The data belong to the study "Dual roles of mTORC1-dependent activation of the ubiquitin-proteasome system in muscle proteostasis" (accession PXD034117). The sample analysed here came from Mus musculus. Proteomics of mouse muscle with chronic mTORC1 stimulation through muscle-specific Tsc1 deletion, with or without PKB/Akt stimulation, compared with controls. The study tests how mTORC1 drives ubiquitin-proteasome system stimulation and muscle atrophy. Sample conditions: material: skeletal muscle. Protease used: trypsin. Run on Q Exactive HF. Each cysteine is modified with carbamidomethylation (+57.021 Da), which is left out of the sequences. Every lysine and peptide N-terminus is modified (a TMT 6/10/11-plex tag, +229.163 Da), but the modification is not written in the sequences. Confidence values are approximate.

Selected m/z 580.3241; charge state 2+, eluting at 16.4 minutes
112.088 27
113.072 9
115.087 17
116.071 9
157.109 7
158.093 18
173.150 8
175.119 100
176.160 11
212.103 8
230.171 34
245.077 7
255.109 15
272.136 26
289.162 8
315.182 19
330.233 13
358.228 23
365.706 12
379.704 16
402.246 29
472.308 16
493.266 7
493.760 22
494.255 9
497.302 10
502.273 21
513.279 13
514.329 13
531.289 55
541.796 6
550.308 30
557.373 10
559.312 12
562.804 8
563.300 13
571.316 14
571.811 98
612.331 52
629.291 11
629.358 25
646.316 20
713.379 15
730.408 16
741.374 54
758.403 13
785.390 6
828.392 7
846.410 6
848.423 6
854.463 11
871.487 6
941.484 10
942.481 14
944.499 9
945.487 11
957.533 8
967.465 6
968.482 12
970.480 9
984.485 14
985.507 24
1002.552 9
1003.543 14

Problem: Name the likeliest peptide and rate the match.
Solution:
  QRDELNR (99%)

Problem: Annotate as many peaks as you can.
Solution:
- y1, 175.119
- p-NH3 2+, 571.811
- y4, 531.289
- b4-NH3, 741.374
- b3-NH3, 612.331
- tag ion, 230.171
- y3, 402.246
- imm(R-NH3), 112.088
- y2-NH3, 272.136
- b3, 629.358
- b1, 358.228
- y5, 646.316
- y1-NH3, 158.093
- b4 2+, 379.704
- a4, 730.408
- p-H2O 2+, 571.316
- a1, 330.233
- b2, 514.329
- b4, 758.403
- y4-H2O, 513.279
- y5-NH3, 629.291
- b5-NH3, 854.463
- b2-NH3, 497.302
- y2, 289.162
- y1-H2O, 157.109
- b6 2+, 493.266
- internal DE, 245.077
- b5, 871.487
- y6-NH3, 785.390

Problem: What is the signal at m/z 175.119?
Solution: m/z 175.119 is labelled y1, which refers to the last residue (R), charge 1+.